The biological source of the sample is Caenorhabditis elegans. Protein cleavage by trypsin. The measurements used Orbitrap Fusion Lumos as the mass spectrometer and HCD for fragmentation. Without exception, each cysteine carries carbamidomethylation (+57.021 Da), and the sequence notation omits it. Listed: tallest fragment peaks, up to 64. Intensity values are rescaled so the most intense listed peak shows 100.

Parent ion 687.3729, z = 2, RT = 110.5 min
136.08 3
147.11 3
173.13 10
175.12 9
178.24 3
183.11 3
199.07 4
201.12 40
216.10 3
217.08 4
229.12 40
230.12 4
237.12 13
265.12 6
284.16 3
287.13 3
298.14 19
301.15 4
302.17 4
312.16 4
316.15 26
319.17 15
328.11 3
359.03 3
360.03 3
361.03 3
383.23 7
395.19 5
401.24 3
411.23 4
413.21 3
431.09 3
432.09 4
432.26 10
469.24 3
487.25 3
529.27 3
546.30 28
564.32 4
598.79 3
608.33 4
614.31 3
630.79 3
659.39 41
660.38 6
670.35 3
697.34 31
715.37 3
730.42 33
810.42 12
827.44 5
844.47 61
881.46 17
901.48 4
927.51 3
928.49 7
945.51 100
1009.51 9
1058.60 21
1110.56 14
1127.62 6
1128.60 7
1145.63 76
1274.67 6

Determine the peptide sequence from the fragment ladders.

The precursor is at m/z 687.3729, its charge is 2+, and its neutral mass is 1372.731 Da.

y ions: C-terminus first, starting mass water plus a proton (19.018):
y1 175.12: +156.10 = R
y3 319.17: +144.05 = a gap consistent with G + S
y4 432.26: +113.09 = L/I
y5 546.30: +114.04 = N
y6 659.39: +113.09 = L/I
y7 730.42: +71.03 = A
y8 844.47: +114.05 = N
y9 945.51: +101.04 = T
y10 1058.60: +113.09 = L/I
y11 1145.63: +87.03 = S
y12 1274.67: +129.04 = E
Final y -> MH+: 99.07 = V

The b series goes from the N-terminus, and its starting value is a proton (1.007):
b2 229.12: +228.11 = a gap consistent with D + L/I, or E + V, or M + P
b3 316.15: +87.03 = S
b ion 715.37: +399.22 = an unresolved gap

Putting the steps together: VESLTNALNL(144.05 Da)R. This is not a full sequence. Any L could be I.

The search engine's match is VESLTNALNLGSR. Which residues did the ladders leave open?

Gap 144.05 -> GS (144.053)
Its calculated mass is 1372.731 Da, and the precursor gives 1372.731.

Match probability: 0.99
Ions assigned: y1 (175.12), internal ES-H2O (199.07), a2 (201.12), internal TN (216.10), internal ES (217.08), b2 (229.12), internal SLT-H2O (284.16), internal TNA (287.13), b3-H2O (298.14), internal SLT (302.17), b3 (316.15), y3 (319.17), b4-H2O (411.23), y4 (432.26), y5-NH3 (529.27), y5 (546.30), y11-H2O^2+ (564.32), y6 (659.39), b7 (715.37), y7 (730.42), y8-NH3 (827.44), y8 (844.47), y9-H2O (927.51), y9-NH3 (928.49), y9 (945.51), y10 (1058.60), y11-H2O (1127.62), y11-NH3 (1128.60), y11 (1145.63), y12 (1274.67)